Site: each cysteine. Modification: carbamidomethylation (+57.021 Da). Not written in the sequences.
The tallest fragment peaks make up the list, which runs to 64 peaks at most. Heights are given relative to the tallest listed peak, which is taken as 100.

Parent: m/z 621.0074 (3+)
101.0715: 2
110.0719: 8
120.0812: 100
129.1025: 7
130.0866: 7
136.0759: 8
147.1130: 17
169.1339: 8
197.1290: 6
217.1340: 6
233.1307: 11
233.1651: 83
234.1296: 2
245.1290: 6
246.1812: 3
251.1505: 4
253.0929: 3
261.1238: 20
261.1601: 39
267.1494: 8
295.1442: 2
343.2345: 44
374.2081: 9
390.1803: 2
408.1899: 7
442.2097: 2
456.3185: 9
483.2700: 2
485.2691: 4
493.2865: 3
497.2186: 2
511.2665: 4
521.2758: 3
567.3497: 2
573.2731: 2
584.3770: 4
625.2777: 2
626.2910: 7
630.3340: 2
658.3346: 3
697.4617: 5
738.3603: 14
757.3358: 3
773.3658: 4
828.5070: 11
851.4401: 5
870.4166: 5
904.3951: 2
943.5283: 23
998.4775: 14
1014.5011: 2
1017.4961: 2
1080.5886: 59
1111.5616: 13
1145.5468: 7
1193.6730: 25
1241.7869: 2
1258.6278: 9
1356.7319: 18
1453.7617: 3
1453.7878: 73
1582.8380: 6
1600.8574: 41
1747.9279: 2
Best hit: LFFPYLHDMLQLPVK
ID confidence: confident
PTMs: none | Chemical formula: C92H137N19O20S | Precursor error: -0.2 ppm | Intensity explained: 88% | Backbone bonds with an ion: 14 of 14 | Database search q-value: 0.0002 | Protein: U-box domain-containing protein (Tb03.25B21.20, Q57XK6) | Organism: Trypanosoma brucei | Measured neutral mass: 1860.000 Da | Residues whose order the peaks leave open: none
Peak labels: 120.0812 [imm F], 233.1651 [a2+], 1453.7878 [y12+], 1080.5886 [y9+], 343.2345 [y3+], 1600.8574 [y13+], 261.1601 [b2+], 1193.6730 [y10+], 943.5283 [y8+], 261.1238 [internal PY], 1356.7319 [y11+], 147.1130 [y1+], 828.5070 [y7+], 233.1307 [internal PY-CO], 456.3185 [y4+], 374.2081 [internal PYL], 136.0759 [imm Y], 169.1339 [internal PV-CO], 110.0719 [imm H], 267.1494 [internal FF-CO], 129.1025 [y1-H2O+], 130.0866 [y1-NH3+], 408.1899 [internal FPY], 626.2910 [internal PYLHD], 217.1340 [internal FP-CO], 197.1290 [internal PV], 245.1290 [internal FP], 1582.8380 [y13-H2O+], 697.4617 [y6+], 511.2665 [internal PYLH], 584.3770 [y5+], 251.1505 [internal LH], 485.2691 [y12+++], 757.3358 [internal PYLHDM], 253.0929 [internal HD], 246.1812 [y2+], 521.2758 [internal FPYL], 101.0715 [imm Q], 567.3497 [y5-NH3+], 497.2186 [internal LHDM], 295.1442 [internal FF], 1747.9279 [y14+]

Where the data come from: Taxon: Trypanosoma brucei. Recorded for this sample: material: cells; time: bloodstream form. Proteins were subjected to digestion with trypsin. For these measurements the instrument was Q Exactive. Multiply charged fragments may be listed at their singly charged m/z, since the data were charge-deconvoluted.